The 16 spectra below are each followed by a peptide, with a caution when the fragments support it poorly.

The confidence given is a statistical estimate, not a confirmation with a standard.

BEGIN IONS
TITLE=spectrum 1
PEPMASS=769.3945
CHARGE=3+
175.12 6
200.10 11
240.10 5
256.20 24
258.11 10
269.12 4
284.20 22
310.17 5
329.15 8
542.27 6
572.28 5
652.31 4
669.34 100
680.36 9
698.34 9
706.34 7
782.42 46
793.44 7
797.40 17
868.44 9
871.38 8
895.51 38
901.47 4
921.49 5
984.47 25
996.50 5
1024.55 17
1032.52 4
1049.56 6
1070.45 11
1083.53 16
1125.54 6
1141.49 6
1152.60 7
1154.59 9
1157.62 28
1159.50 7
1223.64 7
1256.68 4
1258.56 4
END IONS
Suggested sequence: ASQPEKDDLVAQEILPFSYR (confident, 99%)
PTMs: none
Backbone bonds with an ion: 10 of 19
Fragment matches: 175.12 (y1) | 572.28 (y4) | 669.34 (y5) | 782.42 (y6) | 895.51 (y7) | 1024.55 (y8) | 1152.60 (y9) | 1223.64 (y10) | 871.38 (b8) | 984.47 (b9) | 1083.53 (b10) | 542.27 (b10++) | 1154.59 (b11) | 706.34 (b13++) | 652.31 (y5-NH3) | 269.12 (b3-H2O) | 200.10 (AQ internal) | 240.10 (QE-H2O internal) | 258.11 (QE internal) | 284.20 (LVA internal) | 329.15 (AQE internal) | 698.34 (PEKDDL internal)

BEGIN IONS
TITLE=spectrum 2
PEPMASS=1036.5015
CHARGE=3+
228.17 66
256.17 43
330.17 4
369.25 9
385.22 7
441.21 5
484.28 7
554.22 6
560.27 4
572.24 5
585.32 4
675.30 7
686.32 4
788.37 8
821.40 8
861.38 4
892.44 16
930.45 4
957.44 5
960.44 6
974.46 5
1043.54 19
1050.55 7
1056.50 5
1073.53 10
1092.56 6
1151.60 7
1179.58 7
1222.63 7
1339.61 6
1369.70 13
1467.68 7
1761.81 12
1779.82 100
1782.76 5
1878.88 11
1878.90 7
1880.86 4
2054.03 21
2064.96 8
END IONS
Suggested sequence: [Carbamidomethyl]-VVLDTGSSNLWVPSQQC[Carbamidomethyl]SSIAC[Carbamidomethyl]YLHTK (likely, 75%); alternatively something else (unlikely, 25%)
Fragment matches: 385.22 (y3) | 821.40 (y6) | 892.44 (y7) | 1092.56 (y9) | 1179.58 (y10) | 1339.61 (y11) | 1467.68 (y12) | 1779.82 (y15) | 1878.88 (y16) | 2064.96 (y17) | 256.17 (b2) | 369.25 (b3) | 484.28 (b4) | 585.32 (b5) | 930.45 (b9) | 1043.54 (b10) | 1761.81 (y15-H2O) | 228.17 (a2) | 330.17 (LDT internal) | 441.21 (PSQQ internal)

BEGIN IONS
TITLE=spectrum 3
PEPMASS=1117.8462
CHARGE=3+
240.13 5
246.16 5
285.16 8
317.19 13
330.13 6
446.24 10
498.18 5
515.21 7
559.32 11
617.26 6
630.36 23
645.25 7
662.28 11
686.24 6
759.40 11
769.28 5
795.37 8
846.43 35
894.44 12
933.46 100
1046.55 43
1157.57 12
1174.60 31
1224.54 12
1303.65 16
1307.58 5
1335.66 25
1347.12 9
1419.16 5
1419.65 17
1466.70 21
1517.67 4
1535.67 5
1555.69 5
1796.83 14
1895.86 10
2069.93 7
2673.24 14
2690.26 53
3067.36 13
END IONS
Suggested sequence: none found

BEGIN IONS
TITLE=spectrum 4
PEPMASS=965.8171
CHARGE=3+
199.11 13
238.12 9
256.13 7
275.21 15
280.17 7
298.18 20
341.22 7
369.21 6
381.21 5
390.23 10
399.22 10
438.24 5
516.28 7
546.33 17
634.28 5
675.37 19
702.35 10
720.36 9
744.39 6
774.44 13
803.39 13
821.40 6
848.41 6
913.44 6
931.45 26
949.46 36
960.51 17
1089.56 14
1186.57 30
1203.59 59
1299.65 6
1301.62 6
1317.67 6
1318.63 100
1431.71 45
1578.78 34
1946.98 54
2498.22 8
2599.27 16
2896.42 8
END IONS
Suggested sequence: TPVTGTYTQPTGLFIN[Deamidated]NEWVEGVDKK (probable, 90%); alternatively TPVTGTYTQPTGLFINN[Deamidated]EWVEGVDKK (unlikely, 5%)
PTMs: deamidation on N16
Backbone bonds with an ion: 17 of 25
Protein match: Aldehyde dehydrogenase (BJF96_g7982, A0A2J8BVM0)
Fragment matches (top candidate): 275.21 (y2) | 390.23 (y3) | 546.33 (y5) | 675.37 (y6) | 774.44 (y7) | 960.51 (y8) | 1089.56 (y9) | 1203.59 (y10) | 1318.63 (y11) | 1431.71 (y12) | 1578.78 (y13) | 1946.98 (y17) | 1299.65 (y23++) | 199.11 (b2) | 298.18 (b3) | 399.22 (b4) | 720.36 (b7) | 821.40 (b8) | 949.46 (b9) | 1317.67 (b13) | 280.17 (b3-H2O) | 381.21 (b4-H2O) | 438.24 (b5-H2O) | 702.35 (b7-H2O) | 803.39 (b8-H2O) | 931.45 (b9-H2O) | 1186.57 (b12-H2O) | 238.12 (PTG-H2O internal) | 256.13 (PTG internal) | 369.21 (PTGL internal) | 516.28 (PTGLF internal)

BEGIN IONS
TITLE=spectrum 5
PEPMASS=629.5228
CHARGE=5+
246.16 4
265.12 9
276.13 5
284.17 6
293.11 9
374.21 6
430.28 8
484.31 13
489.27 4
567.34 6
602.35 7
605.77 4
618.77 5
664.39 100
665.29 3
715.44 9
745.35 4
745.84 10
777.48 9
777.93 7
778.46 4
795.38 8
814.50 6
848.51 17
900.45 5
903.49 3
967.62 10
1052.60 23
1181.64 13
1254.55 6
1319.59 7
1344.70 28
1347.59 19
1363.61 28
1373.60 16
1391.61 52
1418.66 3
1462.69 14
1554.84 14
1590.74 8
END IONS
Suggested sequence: TTGIVLDSGDGVTHVVPIYEGFALPHAIAR with a calcium ion in place of two protons (+37.947 Da) (unlocalised) (possible, 40%); alternatively something else (possible, 60%)
Fragment matches: 246.16 (y2) | 430.28 (y4) | 567.34 (y5) | 284.17 (y5++) | 664.39 (y6) | 777.48 (y7) | 848.51 (y8) | 1052.60 (y10) | 1181.64 (y11) | 1344.70 (y12) | 1554.84 (y14) | 777.93 (y14++) | 1254.55 (b13) | 1391.61 (b14) | 745.84 (b15++) | 795.38 (b16++) | 900.45 (b18++) | 1373.60 (b14-H2O) | 1363.61 (a14) | 265.12 (YE-CO internal) | 276.13 (GFA internal) | 293.11 (YE internal) | 374.21 (PIY internal)

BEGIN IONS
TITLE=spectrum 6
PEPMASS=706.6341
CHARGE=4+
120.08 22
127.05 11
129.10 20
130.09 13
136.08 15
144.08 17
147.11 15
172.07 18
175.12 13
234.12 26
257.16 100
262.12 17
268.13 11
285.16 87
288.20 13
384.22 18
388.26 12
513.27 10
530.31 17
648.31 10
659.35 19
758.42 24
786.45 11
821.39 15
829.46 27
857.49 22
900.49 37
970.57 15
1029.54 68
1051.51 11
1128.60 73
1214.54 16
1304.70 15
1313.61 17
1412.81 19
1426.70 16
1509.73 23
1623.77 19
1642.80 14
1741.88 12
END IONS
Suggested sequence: KDFVAENDGHTVITNVLIANNGIAAVK (probable, 90%)
PTMs: none
Backbone bonds with an ion: 9 of 26
Fragment matches: 147.11 (y1) | 388.26 (y4) | 786.45 (y8) | 857.49 (y9) | 970.57 (y10) | 1214.54 (b11) | 1313.61 (b12) | 1426.70 (b13) | 821.39 (b15++) | 129.10 (y1-H2O) | 130.09 (y1-NH3) | 648.31 (b12-H2O++) | 1509.73 (b14-H2O) | 1623.77 (b15-H2O) | 285.16 (NGI internal) | 120.08 (immonium F)

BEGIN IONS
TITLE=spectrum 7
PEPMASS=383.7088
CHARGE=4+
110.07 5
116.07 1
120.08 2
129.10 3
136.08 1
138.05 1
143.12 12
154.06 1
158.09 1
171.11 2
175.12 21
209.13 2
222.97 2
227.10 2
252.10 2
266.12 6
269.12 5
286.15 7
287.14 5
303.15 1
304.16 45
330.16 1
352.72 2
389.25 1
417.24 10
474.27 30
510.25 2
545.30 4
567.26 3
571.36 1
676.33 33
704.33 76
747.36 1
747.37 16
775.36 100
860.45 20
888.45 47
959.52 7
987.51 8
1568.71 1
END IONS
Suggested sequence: [Carbamidomethyl]-AHPFGHALVAGIER (likely, 75%); alternatively something else (unlikely, 25%)
Fragment matches: 175.12 (y1) | 304.16 (y2) | 417.24 (y3) | 209.13 (y3++) | 474.27 (y4) | 545.30 (y5) | 266.12 (b2) | 510.25 (b4) | 567.26 (b5) | 704.33 (b6) | 775.36 (b7) | 888.45 (b8) | 987.51 (b9) | 158.09 (y1-NH3) | 286.15 (y2-H2O) | 287.14 (y2-NH3) | 676.33 (a6) | 747.37 (a7) | 860.45 (a8) | 959.52 (a9) | 143.12 (VA-CO internal) | 171.11 (VA internal) | 110.07 (immonium H) | 120.08 (immonium F)

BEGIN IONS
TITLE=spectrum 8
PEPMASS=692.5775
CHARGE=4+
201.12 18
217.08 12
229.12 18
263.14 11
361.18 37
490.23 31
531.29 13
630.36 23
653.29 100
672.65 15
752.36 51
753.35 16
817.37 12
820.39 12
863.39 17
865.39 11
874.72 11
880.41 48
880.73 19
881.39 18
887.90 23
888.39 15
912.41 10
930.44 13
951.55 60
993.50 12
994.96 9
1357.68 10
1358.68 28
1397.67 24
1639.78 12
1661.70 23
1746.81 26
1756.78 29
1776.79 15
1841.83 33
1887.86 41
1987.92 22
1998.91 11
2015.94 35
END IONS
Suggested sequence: none found

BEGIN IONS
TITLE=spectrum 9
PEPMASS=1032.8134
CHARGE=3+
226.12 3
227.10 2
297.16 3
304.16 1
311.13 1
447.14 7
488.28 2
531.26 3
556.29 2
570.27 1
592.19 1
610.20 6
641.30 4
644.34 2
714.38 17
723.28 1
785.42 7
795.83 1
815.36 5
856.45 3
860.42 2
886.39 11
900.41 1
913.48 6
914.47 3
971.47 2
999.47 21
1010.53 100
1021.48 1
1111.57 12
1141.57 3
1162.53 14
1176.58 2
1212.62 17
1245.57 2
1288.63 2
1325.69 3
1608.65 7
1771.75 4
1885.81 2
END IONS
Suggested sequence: none found

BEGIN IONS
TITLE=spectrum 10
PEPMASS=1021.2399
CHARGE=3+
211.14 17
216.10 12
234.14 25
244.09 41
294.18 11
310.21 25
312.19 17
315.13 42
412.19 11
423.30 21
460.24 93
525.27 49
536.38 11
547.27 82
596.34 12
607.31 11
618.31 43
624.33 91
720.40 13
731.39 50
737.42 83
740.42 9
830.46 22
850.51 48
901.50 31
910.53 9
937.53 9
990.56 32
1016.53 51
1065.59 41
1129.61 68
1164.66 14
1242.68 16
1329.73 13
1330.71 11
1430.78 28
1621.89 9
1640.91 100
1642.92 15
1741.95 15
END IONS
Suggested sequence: [Carbamidomethyl]-ADAPLVLLSAGVGVTPLTSILDAVLASPESK (likely, 75%); alternatively something else (unlikely, 25%)
Fragment matches: 234.14 (y2) | 460.24 (y4) | 547.27 (y5) | 618.31 (y6) | 731.39 (y7) | 830.46 (y8) | 901.50 (y9) | 1016.53 (y10) | 1129.61 (y11) | 1329.73 (y13) | 1430.78 (y14) | 1640.91 (y16) | 1741.95 (y17) | 244.09 (b2) | 315.13 (b3) | 412.19 (b4) | 525.27 (b5) | 624.33 (b6) | 737.42 (b7) | 850.51 (b8) | 937.53 (b9) | 1065.59 (b11) | 1164.66 (b12) | 990.56 (b10-H2O) | 216.10 (a2) | 596.34 (a6) | 211.14 (PL internal) | 294.18 (TPL-H2O internal) | 310.21 (PLV internal) | 312.19 (TPL internal) | 423.30 (PLVL internal) | 536.38 (PLVLL internal)

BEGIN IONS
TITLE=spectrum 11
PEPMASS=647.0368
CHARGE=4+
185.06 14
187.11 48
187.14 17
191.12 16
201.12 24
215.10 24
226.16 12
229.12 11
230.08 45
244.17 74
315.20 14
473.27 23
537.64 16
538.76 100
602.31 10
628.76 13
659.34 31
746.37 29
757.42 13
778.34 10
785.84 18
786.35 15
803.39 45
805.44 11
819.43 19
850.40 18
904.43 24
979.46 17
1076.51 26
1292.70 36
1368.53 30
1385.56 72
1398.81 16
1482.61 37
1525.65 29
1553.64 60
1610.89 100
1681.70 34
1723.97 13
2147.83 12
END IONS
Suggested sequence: DNLTLWTSSEAEPAQTGSGESAAPK with a calcium ion in place of two protons (+37.947 Da); the site is not settled (probable, 90%)
Protein match: 14-3-3 domain-containing protein (BJF96_g4740, A0A444S428)
Fragment matches: 244.17 (y2) | 315.20 (y3) | 473.27 (y5) | 602.31 (y6) | 659.34 (y7) | 746.37 (y8) | 803.39 (y9) | 904.43 (y10) | 230.08 (b2) | 1385.56 (b12) | 1482.61 (b13) | 1553.64 (b14) | 1681.70 (b15) | 226.16 (y2-H2O) | 786.35 (y9-NH3) | 1368.53 (b12-NH3) | 1525.65 (a14)

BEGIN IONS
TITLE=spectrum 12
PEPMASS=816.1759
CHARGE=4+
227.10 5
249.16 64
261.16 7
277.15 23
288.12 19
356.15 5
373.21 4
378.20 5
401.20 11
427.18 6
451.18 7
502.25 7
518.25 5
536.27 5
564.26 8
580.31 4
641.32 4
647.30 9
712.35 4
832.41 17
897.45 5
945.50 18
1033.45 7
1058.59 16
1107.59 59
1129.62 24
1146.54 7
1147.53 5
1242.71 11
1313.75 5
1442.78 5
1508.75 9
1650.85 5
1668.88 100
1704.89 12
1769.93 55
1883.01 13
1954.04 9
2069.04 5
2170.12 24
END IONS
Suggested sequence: AAADSAPEANLLIIANPVNSTVPIC[Carbamidomethyl]AEVYKK with a sodium ion in place of a proton (+21.982 Da); the site is not settled (possible, 40%); alternatively something else (possible, 60%)
Fragment matches: 897.45 (y7) | 1107.59 (y9) | 1508.75 (y13) | 1704.89 (y15) | 945.50 (y17++) | 1058.59 (y19++) | 1033.45 (b11) | 1146.54 (b12)

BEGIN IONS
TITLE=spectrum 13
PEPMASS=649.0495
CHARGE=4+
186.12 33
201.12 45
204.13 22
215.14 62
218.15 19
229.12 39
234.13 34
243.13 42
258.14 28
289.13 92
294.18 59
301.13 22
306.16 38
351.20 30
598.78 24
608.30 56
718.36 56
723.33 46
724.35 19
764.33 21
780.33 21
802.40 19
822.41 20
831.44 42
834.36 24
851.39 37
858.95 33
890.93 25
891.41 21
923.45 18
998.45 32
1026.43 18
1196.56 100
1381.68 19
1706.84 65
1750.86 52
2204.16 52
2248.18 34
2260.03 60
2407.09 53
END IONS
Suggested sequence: WFDSNYHYVK[Carbamidomethyl]PTFQDGQEFK (probable, 85%); alternatively something else (unlikely, 15%)
PTMs: carbamidomethylation on K10
Backbone bonds with an ion: 11 of 19
Protein match: 5-methyltetrahydropteroyltriglutamate--homocysteine S-methyltransferase (BJF96_g7492, A0A2J8FR33)
Fragment matches: 294.18 (y2) | 608.30 (y5) | 723.33 (y6) | 851.39 (y7) | 998.45 (y8) | 1196.56 (y10) | 598.78 (y10++) | 1381.68 (y11) | 822.41 (y13++) | 890.93 (y14++) | 2260.03 (y18) | 2407.09 (y19) | 834.36 (y7-NH3) | 306.16 (a2)

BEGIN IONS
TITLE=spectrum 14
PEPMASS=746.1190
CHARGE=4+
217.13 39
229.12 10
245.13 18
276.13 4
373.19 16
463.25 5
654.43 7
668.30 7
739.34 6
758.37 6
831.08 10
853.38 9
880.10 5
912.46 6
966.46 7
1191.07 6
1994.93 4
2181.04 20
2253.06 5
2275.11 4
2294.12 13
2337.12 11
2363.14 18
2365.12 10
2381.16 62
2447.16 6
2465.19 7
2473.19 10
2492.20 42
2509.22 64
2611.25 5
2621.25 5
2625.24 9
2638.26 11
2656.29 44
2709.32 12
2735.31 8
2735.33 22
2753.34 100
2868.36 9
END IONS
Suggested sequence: LDPFQSLSVASIERDESVLVSAHTSAGK plus a calcium ion in place of two protons (+37.947 Da), site not determined (possible, 40%); alternatively something else (possible, 60%)
Fragment matches: 463.25 (y5) | 758.37 (y8) | 1994.93 (y19) | 2181.04 (y21) | 2294.12 (y22) | 2381.16 (y23) | 1191.07 (y23++) | 2509.22 (y24) | 2656.29 (y25) | 2753.34 (y26) | 2868.36 (y27) | 229.12 (b2) | 2363.14 (y23-H2O) | 2492.20 (y24-NH3) | 2638.26 (y25-H2O) | 2735.33 (y26-H2O) | 2365.12 (b22-NH3) | 217.13 (PF-CO internal) | 245.13 (PF internal) | 276.13 (FQ internal) | 373.19 (PFQ internal)

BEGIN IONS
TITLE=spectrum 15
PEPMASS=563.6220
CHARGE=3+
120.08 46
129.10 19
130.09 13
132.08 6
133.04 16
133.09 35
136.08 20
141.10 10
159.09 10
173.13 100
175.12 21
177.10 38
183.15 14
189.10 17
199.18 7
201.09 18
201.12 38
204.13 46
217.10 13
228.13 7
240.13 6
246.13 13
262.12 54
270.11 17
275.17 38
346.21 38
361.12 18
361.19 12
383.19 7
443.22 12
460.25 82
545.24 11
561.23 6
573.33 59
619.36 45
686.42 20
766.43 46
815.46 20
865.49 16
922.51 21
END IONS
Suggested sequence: not identified

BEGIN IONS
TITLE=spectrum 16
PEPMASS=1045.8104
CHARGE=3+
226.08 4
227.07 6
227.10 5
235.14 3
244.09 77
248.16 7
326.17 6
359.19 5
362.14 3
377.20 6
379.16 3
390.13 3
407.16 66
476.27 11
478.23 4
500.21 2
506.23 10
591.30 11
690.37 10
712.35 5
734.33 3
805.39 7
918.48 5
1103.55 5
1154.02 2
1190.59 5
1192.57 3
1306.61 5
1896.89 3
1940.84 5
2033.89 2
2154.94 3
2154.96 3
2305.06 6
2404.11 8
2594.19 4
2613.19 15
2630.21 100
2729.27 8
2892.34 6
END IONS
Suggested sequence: DQYVPEVSALDFTQNSESGQLDVDVETK + a sodium ion in place of a proton (+21.982 Da) (site open) (probable, 90%)
Protein match: 40S ribosomal protein S17 (BJF96_g8573, A0A2J8BTM0)
Fragment matches: 248.16 (y2) | 377.20 (y3) | 476.27 (y4) | 591.30 (y5) | 690.37 (y6) | 805.39 (y7) | 918.48 (y8) | 1103.55 (y10) | 1190.59 (y11) | 2033.89 (y18) | 2305.06 (y21) | 2404.11 (y22) | 2630.21 (y24) | 2729.27 (y25) | 2892.34 (y26) | 244.09 (b2) | 407.16 (b3) | 506.23 (b4) | 359.19 (y3-H2O) | 2613.19 (y24-NH3) | 1306.61 (y24-H2O++) | 226.08 (b2-H2O) | 227.07 (b2-NH3) | 390.13 (b3-NH3) | 379.16 (a3) | 478.23 (a4) | 227.10 (PE internal) | 326.17 (VPE internal)

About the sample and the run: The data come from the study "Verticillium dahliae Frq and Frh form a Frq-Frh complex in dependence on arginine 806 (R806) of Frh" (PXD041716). Species: Verticillium dahliae JR2. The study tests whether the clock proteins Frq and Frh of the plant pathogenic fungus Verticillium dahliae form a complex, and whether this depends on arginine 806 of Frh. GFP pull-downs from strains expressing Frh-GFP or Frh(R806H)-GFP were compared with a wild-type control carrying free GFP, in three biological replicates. Protease: trypsin. Instrument used: Q Exactive HF. Fragment peaks have been charge-reduced to 1+ wherever their charge could be determined.